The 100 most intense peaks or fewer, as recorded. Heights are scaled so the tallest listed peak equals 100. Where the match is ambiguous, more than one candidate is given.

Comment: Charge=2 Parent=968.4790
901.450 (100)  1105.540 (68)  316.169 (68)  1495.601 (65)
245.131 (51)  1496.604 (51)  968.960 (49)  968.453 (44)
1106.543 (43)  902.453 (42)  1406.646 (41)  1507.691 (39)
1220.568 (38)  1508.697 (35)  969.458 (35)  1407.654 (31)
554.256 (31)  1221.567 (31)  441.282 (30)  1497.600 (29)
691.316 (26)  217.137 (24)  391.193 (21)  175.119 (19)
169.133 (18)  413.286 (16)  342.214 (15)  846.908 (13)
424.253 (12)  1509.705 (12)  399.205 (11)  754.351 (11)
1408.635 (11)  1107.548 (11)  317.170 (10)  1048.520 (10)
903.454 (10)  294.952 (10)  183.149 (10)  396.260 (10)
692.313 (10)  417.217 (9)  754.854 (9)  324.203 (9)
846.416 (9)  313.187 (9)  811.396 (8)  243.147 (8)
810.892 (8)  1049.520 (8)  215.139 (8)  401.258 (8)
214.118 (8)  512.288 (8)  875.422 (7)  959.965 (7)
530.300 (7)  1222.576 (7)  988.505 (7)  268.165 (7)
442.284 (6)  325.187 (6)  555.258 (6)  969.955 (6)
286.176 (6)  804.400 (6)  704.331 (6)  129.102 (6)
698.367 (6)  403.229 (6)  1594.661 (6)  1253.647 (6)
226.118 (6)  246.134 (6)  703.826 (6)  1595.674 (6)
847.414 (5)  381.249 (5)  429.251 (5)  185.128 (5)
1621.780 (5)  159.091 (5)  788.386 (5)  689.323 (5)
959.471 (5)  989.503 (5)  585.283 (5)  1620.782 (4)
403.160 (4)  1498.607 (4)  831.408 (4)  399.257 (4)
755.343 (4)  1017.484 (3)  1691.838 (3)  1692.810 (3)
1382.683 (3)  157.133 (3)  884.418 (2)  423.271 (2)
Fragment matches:
175.119: y1 +R
391.193: y3 +SE
554.256: y4 +Y
691.316: y5 +H
804.400: y6 +L
901.450: y7 +P
1048.520: y8 +F
1105.540: y9 +G
1220.568: y10 +D
1406.646: y11 +W
703.826: y11^2+
1507.691: y12 +T
754.351: y12^2+
1620.782: y13 +L
810.892: y13^2+
846.416: y14^2+ +A
245.131: b2 +LM
316.169: b3 +A
429.251: b4 +L
530.300: b5 +T
831.408: b7 +WD
1382.683: b12
884.418: y7-NH3
512.288: b5-H2O
698.367: b6-H2O
1017.484: b9-H2O
217.137: a2
401.258: a4
959.471: p-H2O^2+
959.965: p-NH3^2+
157.133: internal AL-CO
185.128: internal AL
215.139: internal LT
268.165: internal ALT-H2O
286.176: internal ALT
403.160: internal TWD
417.217: internal MALT
159.091: Imm-W
246.134: b2 isotope
317.170: b3 isotope
555.258: y4 isotope
692.313: y5 isotope
704.331: y11^2+ isotope
754.854: y12^2+ isotope
811.396: y13^2+ isotope
902.453: y7 isotope
903.454: y7 2nd isotope
1049.520: y8 isotope
1106.543: y9 isotope
1107.548: y9 2nd isotope
1221.567: y10 isotope
1222.576: y10 2nd isotope
1407.654: y11 isotope
1508.697: y12 isotope
1509.705: y12 2nd isotope
1621.780: y13 isotope
Shortlist:
  LMALTWDGFPLHYSER	0.99
PTMs: none
Protein: DNA polymerase subunit gamma-1 (POLG, P54098)
Taxon: Homo sapiens
Precursor neutral mass: 1934.943 Da

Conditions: Sample source (organism): Homo sapiens. Enzyme used for proteolysis: trypsin. Acquired with HCD fragmentation.